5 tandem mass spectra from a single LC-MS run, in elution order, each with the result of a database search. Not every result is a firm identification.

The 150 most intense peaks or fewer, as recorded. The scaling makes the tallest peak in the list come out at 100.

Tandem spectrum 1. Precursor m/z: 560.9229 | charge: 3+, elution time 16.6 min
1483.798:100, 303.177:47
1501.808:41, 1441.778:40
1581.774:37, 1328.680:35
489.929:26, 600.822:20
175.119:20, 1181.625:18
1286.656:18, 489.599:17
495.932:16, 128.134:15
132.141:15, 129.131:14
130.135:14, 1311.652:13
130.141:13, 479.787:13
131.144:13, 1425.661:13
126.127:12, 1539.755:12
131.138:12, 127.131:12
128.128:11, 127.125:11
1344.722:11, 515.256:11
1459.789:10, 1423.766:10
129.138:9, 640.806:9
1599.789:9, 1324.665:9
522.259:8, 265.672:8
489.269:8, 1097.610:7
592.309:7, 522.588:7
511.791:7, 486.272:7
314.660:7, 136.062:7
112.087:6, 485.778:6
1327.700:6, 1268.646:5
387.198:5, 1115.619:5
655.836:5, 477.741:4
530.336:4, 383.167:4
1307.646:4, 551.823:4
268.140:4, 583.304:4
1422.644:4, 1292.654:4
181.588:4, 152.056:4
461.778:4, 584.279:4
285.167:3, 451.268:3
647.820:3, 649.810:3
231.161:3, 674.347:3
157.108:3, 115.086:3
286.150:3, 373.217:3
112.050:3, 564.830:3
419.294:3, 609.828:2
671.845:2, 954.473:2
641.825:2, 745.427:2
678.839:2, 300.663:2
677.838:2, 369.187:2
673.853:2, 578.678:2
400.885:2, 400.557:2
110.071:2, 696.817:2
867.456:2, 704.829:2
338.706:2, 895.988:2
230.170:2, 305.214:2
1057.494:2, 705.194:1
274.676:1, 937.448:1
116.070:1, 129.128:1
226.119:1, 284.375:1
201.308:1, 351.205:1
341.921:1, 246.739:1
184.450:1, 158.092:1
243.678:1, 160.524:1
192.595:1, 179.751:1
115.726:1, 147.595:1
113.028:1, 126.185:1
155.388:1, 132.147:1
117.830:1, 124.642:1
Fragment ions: y1 175.119, y2 303.177, y4 515.256, b1^2 231.161, b2^2 314.660, y1-18 157.108, y1-17 158.092, y2-18 285.167, y2-17 286.150, y5-98 584.279, b2-98 530.336, b2-98^2 265.672, b4-98 745.427, b4-98^2 373.217, b5-98^2 451.268, b8-98^2 640.806, b9-98^2 704.829, R-17 immonium 112.087, tag ion 305.214, tag reporter 126.127, tag reporter 127.125, tag reporter 127.131, tag reporter 128.128, tag reporter 128.134, tag reporter 129.128, tag reporter 129.131, tag reporter 129.138, tag reporter 130.135, tag reporter 130.141, tag reporter 131.138, tag reporter 131.144, tag reporter 132.141, tag reporter 132.147
Best candidate: [TMTpro]-RS[Phospho]QSRS[Phospho]PDQR (70%); else [TMTpro]-RSQS[Phospho]RS[Phospho]PDQR (25%)
From protein: Tight junction protein 1 (Tjp1, P39447); Neutral mass: 1679.747 Da

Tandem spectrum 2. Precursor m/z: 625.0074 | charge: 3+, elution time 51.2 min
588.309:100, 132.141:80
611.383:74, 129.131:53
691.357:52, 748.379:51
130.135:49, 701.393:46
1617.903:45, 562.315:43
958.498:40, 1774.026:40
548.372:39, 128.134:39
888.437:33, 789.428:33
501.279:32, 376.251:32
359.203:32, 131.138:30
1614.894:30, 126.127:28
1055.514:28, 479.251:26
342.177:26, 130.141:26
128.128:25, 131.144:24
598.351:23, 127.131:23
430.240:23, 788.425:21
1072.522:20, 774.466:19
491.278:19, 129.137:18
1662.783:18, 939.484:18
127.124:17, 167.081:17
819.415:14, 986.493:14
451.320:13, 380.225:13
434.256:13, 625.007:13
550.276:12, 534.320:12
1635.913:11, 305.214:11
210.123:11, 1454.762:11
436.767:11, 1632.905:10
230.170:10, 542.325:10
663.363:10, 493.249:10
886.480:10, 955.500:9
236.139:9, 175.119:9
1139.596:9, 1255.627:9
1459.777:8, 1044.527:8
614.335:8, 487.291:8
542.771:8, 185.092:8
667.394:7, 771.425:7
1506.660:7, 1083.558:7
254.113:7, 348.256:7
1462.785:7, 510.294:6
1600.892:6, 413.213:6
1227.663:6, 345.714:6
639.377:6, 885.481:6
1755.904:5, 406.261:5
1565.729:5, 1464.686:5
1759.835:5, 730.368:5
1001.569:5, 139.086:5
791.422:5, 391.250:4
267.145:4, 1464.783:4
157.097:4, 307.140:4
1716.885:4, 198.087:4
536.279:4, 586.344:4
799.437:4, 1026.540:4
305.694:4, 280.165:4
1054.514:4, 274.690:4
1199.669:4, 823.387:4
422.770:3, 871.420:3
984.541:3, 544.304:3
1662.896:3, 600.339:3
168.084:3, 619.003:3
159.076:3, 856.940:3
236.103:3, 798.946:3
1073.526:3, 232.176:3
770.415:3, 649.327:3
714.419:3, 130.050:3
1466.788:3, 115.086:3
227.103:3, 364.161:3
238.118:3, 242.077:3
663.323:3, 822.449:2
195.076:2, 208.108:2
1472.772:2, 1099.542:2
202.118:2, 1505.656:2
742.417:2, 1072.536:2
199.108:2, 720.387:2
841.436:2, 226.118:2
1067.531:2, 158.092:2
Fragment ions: y1 451.320, y2 548.372, y2^2 274.690, y4 774.466, b1 406.261, b2 534.320, b3^2 345.714, b6 1099.542, b6^2 550.276, b8^2 663.323, y5-17 886.480, b4-98^2 380.225, b5-98^2 436.767, b6-98 1001.569, b8-98 1227.663, b8-98^2 614.335, precursor-18^3 619.003, precursor^3 625.007, tag ion 305.214, tag reporter 126.127, tag reporter 127.124, tag reporter 127.131, tag reporter 128.128, tag reporter 128.134, tag reporter 129.131, tag reporter 129.137, tag reporter 130.135, tag reporter 130.141, tag reporter 131.138, tag reporter 131.144, tag reporter 132.141
Best candidate: [TMTpro]-TQRS[Phospho]LEPEPK[TMTpro] (90%)
Precursor mass error: +0.0 ppm; From protein: FH1/FH2 domain-containing protein 1 (Fhod1, Q6P9Q4); Neutral mass: 1872.000 Da

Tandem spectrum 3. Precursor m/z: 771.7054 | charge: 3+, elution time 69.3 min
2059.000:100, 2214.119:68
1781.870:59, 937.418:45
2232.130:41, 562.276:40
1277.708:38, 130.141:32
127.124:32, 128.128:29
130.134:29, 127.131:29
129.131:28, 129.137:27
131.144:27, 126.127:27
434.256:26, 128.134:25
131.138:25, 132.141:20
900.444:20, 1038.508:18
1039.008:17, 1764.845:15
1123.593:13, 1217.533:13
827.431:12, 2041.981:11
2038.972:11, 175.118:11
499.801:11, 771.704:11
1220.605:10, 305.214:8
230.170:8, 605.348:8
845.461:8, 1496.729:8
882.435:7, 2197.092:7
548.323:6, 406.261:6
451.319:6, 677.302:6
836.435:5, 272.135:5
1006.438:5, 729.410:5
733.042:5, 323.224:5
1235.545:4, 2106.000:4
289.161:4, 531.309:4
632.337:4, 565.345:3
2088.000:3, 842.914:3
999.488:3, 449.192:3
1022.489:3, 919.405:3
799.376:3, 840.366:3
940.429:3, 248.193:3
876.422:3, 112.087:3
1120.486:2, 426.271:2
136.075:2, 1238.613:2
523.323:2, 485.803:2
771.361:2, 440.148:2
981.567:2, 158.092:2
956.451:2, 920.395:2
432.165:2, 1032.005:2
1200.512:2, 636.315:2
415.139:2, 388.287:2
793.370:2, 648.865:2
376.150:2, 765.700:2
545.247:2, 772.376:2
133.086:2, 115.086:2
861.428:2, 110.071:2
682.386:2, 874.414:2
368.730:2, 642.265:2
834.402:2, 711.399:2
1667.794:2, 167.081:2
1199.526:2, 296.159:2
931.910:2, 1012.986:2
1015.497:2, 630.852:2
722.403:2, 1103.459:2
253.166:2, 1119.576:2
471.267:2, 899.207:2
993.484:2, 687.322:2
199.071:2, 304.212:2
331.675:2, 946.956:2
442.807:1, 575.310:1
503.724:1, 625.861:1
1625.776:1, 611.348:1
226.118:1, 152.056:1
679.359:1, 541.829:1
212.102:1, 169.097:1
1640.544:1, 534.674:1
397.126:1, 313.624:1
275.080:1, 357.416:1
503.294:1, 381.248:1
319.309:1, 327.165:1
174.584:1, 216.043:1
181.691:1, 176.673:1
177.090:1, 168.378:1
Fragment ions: y1 175.118, y2 289.161, y3 449.192, y4 562.276, y5 677.302, y6 840.366, y7 937.418, y15^2 940.429, b1 434.256, b2 531.309, b4 729.410, b6^2 499.801, b7^2 548.323, b8^2 605.348, b12^2 876.422, y1-17 158.092, y2-17 272.135, y3-17 432.165, y4-17 545.247, y7-18 919.405, y7-17 920.395, y8-98 1006.438, y8-98^2 503.724, y9-98 1120.486, y10-98 1217.533, y11-98^2 687.322, y14-98^2 842.914, y15-98 1781.870, y15-17^2 931.910, b4-18 711.399, b6-17 981.567, b12-98^2 827.431, a1 406.261, precursor-18^3 765.700, precursor^3 771.704, int. PPT 296.159, int. PYD 376.150, int. PPTIR 565.345, R-17 immonium 112.087, Y immonium 136.075, tag ion 305.214, tag reporter 126.127, tag reporter 127.124, tag reporter 127.131, tag reporter 128.128, tag reporter 128.134, tag reporter 129.131, tag reporter 129.137, tag reporter 130.134, tag reporter 130.141, tag reporter 131.138, tag reporter 131.144, tag reporter 132.141
Best candidate: [TMTpro]-EPPTIRPNS[Phospho]PYDLC[Carbamidomethyl]NR (99%)
Precursor mass error: -0.1 ppm; From protein: Ubiquitin carboxyl-terminal hydrolase 28 (Usp28, Q5I043); Neutral mass: 2312.094 Da

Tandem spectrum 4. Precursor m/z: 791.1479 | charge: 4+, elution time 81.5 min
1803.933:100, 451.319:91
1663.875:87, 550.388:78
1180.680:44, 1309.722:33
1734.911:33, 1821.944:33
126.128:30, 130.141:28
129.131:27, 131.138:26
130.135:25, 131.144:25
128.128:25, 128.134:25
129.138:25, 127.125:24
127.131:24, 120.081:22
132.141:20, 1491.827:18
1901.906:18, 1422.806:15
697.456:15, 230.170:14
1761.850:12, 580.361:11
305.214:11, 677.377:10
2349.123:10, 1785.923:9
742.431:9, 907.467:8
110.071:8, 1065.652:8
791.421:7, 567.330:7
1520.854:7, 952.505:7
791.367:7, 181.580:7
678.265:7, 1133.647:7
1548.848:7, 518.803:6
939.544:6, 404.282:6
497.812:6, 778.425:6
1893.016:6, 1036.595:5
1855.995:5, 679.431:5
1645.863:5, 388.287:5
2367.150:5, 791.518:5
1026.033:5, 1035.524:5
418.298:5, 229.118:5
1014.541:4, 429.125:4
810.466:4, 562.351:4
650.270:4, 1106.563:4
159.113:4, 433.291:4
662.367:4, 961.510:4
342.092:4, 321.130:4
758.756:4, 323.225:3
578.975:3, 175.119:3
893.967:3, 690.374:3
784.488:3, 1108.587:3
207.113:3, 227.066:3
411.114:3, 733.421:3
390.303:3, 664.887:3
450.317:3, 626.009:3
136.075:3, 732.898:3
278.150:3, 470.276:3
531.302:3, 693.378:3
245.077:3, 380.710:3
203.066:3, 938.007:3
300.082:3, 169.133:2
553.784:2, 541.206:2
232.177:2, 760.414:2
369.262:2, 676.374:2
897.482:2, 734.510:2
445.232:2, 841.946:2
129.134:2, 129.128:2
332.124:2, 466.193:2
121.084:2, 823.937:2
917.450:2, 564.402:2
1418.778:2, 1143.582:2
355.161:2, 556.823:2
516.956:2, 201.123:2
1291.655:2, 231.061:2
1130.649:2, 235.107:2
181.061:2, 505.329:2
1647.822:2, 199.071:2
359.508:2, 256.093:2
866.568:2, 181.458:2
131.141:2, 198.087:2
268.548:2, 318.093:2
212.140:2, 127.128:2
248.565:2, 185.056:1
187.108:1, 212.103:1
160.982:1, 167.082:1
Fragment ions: y1 451.319, y2 550.388, y3 697.456, y4 784.488, y6 1014.541, y7 1143.582, b1^2 369.262, b2^2 433.291, b3^2 497.812, b4 1065.652, b5 1180.680, b6 1309.722, b7 1422.806, b10 1761.850, b8-98 1491.827, b9-98 1548.848, b10-98 1663.875, b11-98 1734.911, b12-98 1821.944, b12-18 1901.906, b17-98 2367.150, int. SV-28 159.113, int. DS-18 185.056, int. SV 187.108, int. VE-28 201.123, int. DS 203.066, int. SF-28 207.113, int. DE-18 227.066, int. VE 229.118, int. DD 231.061, int. SF 235.107, int. DE 245.077, int. DDS-18 300.082, int. DDS 318.093, F immonium 120.081, tag ion 305.214, tag reporter 126.128, tag reporter 127.125, tag reporter 127.128, tag reporter 127.131, tag reporter 128.128, tag reporter 128.134, tag reporter 129.128, tag reporter 129.131, tag reporter 129.134, tag reporter 129.138, tag reporter 130.135, tag reporter 130.141, tag reporter 131.138, tag reporter 131.141, tag reporter 131.144, tag reporter 132.141, F immonium iso1 121.084
Best candidate: [TMTpro]-K[TMTpro]QEADELS[Phospho]GDASVEDDSFVK[TMTpro] (98%)
Precursor mass error: -0.3 ppm; From protein: SAFB-like transcription modulator (Sltm, Q8CH25); Neutral mass: 3160.562 Da

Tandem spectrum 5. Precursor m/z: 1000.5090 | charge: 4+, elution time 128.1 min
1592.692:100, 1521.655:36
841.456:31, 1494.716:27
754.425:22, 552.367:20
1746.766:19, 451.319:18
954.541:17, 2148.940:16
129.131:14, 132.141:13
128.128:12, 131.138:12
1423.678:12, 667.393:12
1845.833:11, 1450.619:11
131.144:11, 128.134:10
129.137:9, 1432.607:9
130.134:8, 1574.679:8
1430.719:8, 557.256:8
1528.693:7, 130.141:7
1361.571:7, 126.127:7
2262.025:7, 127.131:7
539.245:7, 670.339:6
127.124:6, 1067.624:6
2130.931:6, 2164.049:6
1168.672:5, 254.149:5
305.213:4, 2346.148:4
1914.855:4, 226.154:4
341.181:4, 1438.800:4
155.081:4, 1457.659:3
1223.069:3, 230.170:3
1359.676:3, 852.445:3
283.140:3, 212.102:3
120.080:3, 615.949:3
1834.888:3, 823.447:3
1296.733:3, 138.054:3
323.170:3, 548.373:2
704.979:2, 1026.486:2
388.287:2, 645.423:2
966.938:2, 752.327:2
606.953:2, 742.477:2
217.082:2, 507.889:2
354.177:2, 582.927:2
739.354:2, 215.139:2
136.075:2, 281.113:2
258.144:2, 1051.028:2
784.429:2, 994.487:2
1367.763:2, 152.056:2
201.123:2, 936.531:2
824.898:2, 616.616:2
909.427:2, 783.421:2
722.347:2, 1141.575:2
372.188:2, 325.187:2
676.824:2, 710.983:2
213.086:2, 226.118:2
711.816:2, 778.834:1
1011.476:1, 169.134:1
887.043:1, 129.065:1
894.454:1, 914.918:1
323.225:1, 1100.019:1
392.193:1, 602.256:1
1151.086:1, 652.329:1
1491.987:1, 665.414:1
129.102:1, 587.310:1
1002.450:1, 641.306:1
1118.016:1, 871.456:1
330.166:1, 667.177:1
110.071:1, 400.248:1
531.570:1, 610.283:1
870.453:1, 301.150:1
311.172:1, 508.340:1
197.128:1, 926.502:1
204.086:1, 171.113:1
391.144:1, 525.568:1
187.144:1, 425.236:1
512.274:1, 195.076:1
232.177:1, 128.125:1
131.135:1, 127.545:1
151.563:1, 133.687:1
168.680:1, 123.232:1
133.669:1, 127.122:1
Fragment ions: y1 451.319, y2 552.367, y3 667.393, y4 754.425, y5 841.456, y6 954.541, y7 1067.624, y8 1168.672, y9 1296.733, y10 1367.763, y11 1438.800, b10 1450.619, b11 1521.655, b12 1592.692, b14 1746.766, b15 1845.833, b16^2 966.938, b18 2148.940, b19 2262.025, y5-18 823.447, y6-18 936.531, b7-18^2 602.256, b9-18 1361.571, b9-98^2 641.306, b10-18 1432.607, b10-98^2 676.824, b11-98 1423.678, b11-64 1457.659, b11-18^2 752.327, b12-98 1494.716, b12-64 1528.693, b12-18 1574.679, b14-98^2 824.898, b16-98 1834.888, b16-18 1914.855, b18-18 2130.931, b19-98 2164.049, b21-17^2 1223.069, int. PG 155.081, int. VA 171.113, int. TL-28 187.144, int. TL-18 197.128, int. LS 201.123, int. TL 215.139, int. SE 217.082, int. APG 226.118, int. PGV 254.149, int. SVA 258.144, int. AQT-18 283.140, int. AQT 301.150, int. AAAP 311.172, int. APGV 325.187, int. SEL 330.166, int. PGVS 341.181, int. AAQT 372.188, int. SSDT 391.144, int. PGVSSE 557.256, tag ion 305.213, tag reporter 126.127, tag reporter 127.122, tag reporter 127.124, tag reporter 127.131, tag reporter 128.125, tag reporter 128.128, tag reporter 128.134, tag reporter 129.131, tag reporter 129.137, tag reporter 130.134, tag reporter 130.141, tag reporter 131.135, tag reporter 131.138, tag reporter 131.144, tag reporter 132.141
Best candidate: [TMTpro]-ERSM[Oxidation]S[Phospho]ETGTAAAPGVSSELLSVAAQTLLSSDTK[TMTpro] (40%); else [TMTpro]-ERSM[Oxidation]SET[Phospho]GTAAAPGVSSELLSVAAQTLLSSDTK[TMTpro] (30%); else [TMTpro]-ERS[Phospho]M[Oxidation]SETGTAAAPGVSSELLSVAAQTLLSSDTK[TMTpro] (20%); else [TMTpro]-ERSM[Oxidation]SETGT[Phospho]AAAPGVSSELLSVAAQTLLSSDTK[TMTpro] (5%)
From protein: Protein capicua homolog (Cic, Q924A2); Neutral mass: 3998.007 Da

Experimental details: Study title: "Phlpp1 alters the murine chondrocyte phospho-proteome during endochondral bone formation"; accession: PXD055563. The sample material stems from Mus musculus. The study asks whether the phosphatases Phlpp1 and Phlpp2 regulate endochondral ossification and how their loss changes chondrocyte signaling. Chondrocytes from wild type, Phlpp1-/-, Phlpp2-/- and Phlpp1/2 double knockout mice were profiled by TMTpro-multiplexed total and phospho-proteomics, alongside transcriptomics. The proteins underwent trypsin digestion. Acquisition instrument: Orbitrap Fusion Lumos.